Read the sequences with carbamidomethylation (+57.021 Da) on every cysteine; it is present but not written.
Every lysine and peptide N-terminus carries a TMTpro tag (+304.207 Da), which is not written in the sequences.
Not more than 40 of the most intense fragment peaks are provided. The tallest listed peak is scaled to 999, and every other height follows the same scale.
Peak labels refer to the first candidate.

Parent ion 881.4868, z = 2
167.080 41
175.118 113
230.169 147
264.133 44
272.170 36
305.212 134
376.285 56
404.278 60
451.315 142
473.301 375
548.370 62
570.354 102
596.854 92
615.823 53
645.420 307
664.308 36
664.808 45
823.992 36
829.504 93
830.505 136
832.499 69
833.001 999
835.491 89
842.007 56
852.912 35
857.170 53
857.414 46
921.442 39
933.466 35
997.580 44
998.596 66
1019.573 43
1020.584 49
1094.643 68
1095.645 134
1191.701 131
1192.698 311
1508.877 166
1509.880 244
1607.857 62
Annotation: 451.315 (y1+), 548.370 (y2+), 645.420 (y3+), 829.504 (y5+), 997.580 (y7+), 1094.643 (y8+), 1191.701 (y9+), 404.278 (b1+), 933.466 (b6+), 473.301 (b2-H3PO4+), 570.354 (b3-H3PO4+), 835.491 (b6-H3PO4+), 1019.573 (b8-H3PO4+), 376.285 (a1+), 832.499 (p-H3PO4++), 305.212 (whole tag), 1020.584 (b8-H3PO4+ isotope)
Rank 1: VS(ph)PPPAPSPPK - almost certain, 99%
Mods: phosphorylation on S2; Monoisotopic mass: 1760.9723 Da; Precursor mass error: -7.5 ppm; Matched intensity: 38%; Neutral mass: 1760.959 Da; Residues the ladder does not order: P5-A6, P7-S8

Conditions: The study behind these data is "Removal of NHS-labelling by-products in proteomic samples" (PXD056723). Species in the dataset: Homo sapiens and Bos taurus. The study develops a post-labelling treatment to reverse over-labelling of serine, threonine and tyrosine residues by NHS-ester isobaric (TMT) reagents, aiming to improve identification and quantitation. A BSA/casein digest was treated with methanol, ammonium hydroxide, hydroxylamine or methylamine, and TMTpro-labelled Expi293 human cell peptides were quenched with Tris, hydroxylamine or methylamine, then pooled and phospho-enriched to test compatibility with phosphopeptides. Recorded for this sample: strain: Expi293; material: cell line tryptic peptides; treatment: pooled quench conditions; extract: phosphopeptide enriched (Zr IMAC); pooled channels: Tris, hydroxylamine, methylamine quench. Digestion protease: trypsin. For these measurements the instrument was Orbitrap Ascend and fragmentation was done by HCD.